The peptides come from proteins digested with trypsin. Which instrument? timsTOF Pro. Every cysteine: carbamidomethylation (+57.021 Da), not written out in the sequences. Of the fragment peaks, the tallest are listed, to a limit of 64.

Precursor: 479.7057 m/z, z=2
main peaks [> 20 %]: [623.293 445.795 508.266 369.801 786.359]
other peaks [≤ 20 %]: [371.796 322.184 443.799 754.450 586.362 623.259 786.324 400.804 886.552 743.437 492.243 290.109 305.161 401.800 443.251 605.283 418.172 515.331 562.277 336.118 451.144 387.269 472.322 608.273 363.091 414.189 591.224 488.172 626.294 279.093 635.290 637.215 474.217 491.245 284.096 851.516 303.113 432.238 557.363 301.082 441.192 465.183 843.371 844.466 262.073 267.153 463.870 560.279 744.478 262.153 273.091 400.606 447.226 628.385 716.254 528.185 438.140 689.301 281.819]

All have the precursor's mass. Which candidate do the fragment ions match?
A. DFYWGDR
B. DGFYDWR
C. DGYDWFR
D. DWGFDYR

Best fit: C
Count of matched b and y ions: 1 for A, 2 for B, 8 for C and 1 for D.

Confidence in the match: confident
Identified fragments: 322.184 [y2] | 508.266 [y3] | 623.293 [y4] | 786.359 [y5] | 843.371 [y6] | 336.118 [b3] | 451.144 [b4] | 637.215 [b5] | 305.161 [y2-17] | 491.245 [y3-17] | 605.283 [y4-18]